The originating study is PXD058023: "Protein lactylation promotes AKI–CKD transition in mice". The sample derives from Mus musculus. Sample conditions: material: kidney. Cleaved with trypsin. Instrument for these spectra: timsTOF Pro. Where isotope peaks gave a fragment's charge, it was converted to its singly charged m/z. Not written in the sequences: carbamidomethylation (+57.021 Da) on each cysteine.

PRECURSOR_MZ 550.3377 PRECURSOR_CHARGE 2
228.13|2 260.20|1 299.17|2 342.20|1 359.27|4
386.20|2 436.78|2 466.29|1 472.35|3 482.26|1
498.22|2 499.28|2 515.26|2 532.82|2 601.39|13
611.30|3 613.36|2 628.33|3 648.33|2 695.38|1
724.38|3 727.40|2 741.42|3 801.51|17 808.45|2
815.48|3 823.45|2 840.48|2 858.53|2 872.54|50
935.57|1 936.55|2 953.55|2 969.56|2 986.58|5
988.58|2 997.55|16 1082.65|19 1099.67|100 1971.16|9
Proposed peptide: LNAK[Lactyl]EIVLK - fairly high, 90%
Molecular formula: C50H90N12O15
Theoretical neutral mass: 1098.6649 Da
Mass error: -3.6 ppm
Explained intensity: 77%
Bond coverage: 8 of 8
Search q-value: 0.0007
Source protein: Succinate--CoA ligase [GDP-forming] subunit beta, mitochondrial (Suclg2, Q9Z2I8)
Protein positions: 76-84
Protein's organism: Mus musculus
Neutral mass: 1098.661 Da
Order not fixed by the main ion series: none
Peak assignments: y2 260.20, y3 359.27, y4 472.35, y5 601.39, y6 801.51, y7 872.54, y7++ 436.78, y8 986.58, b2 228.13, b3 299.17, b4 499.28, b5 628.33, b6 741.42, b7 840.48, b8 953.55, y8-NH3 969.56, b4-NH3 482.26, b5-NH3 611.30, b6-NH3 724.38, b7-NH3 823.45, b8-H2O 935.57, b8-NH3 936.55, p 1099.67, EIV internal 342.20, NAK[Lactyl] internal 386.20